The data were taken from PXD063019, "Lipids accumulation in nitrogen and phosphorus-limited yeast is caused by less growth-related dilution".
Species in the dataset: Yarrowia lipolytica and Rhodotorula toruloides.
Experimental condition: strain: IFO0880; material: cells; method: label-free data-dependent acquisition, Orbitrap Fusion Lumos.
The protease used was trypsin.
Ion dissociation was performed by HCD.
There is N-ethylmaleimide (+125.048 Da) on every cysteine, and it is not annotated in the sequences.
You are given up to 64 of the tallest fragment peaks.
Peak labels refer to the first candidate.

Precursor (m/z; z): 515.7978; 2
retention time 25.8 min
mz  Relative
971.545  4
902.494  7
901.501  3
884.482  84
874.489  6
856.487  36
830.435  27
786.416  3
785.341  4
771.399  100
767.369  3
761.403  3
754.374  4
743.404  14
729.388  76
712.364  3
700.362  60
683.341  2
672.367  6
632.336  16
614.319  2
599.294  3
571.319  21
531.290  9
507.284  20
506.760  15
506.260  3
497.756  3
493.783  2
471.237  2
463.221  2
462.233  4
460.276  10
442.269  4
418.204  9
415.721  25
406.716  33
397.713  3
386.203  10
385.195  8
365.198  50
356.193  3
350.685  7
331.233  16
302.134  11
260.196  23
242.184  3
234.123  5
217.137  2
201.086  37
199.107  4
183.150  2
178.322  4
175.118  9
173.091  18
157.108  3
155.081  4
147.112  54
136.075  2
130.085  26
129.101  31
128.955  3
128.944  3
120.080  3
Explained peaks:
y1-18: 129.101
y1-17: 130.085
y1: 147.112
int(TA-18): 155.081
int(TA): 173.091
y2-18: 242.184
y2: 260.196
y3: 331.233
b6(2+): 350.685
b7(2+): 386.203
y4-18: 442.269
y4: 460.276
parent-17(2+): 507.284
b5: 571.319
a6: 672.367
b6-17: 683.341
b6: 700.362
a7: 743.404
b7-17: 754.374
y7: 761.403
b7: 771.399
a8: 856.487
y8: 874.489
b8: 884.482
Plausible peptides:
1. RITAEEALK | 0.99
Theoretical neutral mass: 1029.5819 Da
Precursor error: -0.8 ppm
Cleavages seen: 6 of 8
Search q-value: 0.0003
Neutral mass: 1029.581 Da
Residues whose order the peaks leave open: T3-E5
Probable second peptide in the scan: AETPTLQDR/2 at m/z 515.76, with y1 175.118, b2 201.086, b3 302.134, y3 418.204, y4 531.290, y5 632.336, y6 729.388, y7 830.435